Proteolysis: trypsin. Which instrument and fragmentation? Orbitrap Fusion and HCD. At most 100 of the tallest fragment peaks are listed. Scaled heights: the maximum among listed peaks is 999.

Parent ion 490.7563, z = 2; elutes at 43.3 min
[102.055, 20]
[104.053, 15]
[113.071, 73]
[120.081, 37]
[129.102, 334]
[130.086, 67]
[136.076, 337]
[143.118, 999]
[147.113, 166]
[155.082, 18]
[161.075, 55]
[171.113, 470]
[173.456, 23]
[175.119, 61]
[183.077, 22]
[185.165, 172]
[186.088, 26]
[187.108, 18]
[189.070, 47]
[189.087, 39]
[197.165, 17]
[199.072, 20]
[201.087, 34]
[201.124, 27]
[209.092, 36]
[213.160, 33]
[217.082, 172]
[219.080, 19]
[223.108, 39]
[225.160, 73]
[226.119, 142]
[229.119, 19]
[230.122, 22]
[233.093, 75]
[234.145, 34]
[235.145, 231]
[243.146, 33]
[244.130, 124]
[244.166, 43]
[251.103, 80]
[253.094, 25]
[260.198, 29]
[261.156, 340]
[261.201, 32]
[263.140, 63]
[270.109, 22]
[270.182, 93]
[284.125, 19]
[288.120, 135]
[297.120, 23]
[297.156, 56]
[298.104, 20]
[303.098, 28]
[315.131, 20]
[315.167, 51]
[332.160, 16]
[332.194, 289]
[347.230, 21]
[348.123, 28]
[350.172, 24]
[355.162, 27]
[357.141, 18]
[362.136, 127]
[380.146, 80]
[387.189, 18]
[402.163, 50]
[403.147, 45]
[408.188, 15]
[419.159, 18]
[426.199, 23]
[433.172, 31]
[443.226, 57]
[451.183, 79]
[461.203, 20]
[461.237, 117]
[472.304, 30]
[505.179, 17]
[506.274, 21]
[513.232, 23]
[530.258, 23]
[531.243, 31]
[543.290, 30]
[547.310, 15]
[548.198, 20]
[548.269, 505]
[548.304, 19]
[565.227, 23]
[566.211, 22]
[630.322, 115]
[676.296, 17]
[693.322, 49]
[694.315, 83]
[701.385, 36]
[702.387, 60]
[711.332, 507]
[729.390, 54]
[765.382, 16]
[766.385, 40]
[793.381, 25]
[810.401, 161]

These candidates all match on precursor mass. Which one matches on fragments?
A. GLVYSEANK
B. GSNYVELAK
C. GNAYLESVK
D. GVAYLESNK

A. Matches among the b and y ions: 9 for A, 1 for B, 1 for C and 2 for D.

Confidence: 99%
Marked peaks: 102.055 (immonium E); 129.102 (y_1-H2O); 130.086 (y_1-NH3); 136.076 (immonium Y); 143.118 (a_2); 147.113 (y_1); 171.113 (b_2); 183.077 (EA-H2O internal); 185.165 (LV-CO internal); 186.088 (AN internal); 189.087 (SE-CO internal); 199.072 (SE-H2O internal); 201.087 (EA internal); 213.160 (LV internal); 217.082 (SE internal); 223.108 (YS-CO internal); 233.093 (YS-H2O internal); 235.145 (VY-CO internal); 243.146 (y_2-H2O); 244.130 (y_2-NH3); 251.103 (YS internal); 261.156 (y_2); 263.140 (VY internal); 270.109 (SEA-H2O internal); 270.182 (b_3); 288.120 (SEA internal); 297.120 (EAN-H2O internal); 315.131 (EAN internal); 315.167 (y_3-NH3); 332.160 (VYS-H2O internal); 332.194 (y_3); 350.172 (VYS internal); 362.136 (YSE-H2O internal); 380.146 (YSE internal); 402.163 (SEAN internal); 443.226 (y_4-H2O); 451.183 (YSEA internal); 461.237 (y_4); 530.258 (y_5-H2O); 531.243 (y_5-NH3); 548.269 (y_5); 693.322 (y_6-H2O); 711.332 (y_6); 793.381 (y_7-NH3); 810.401 (y_7)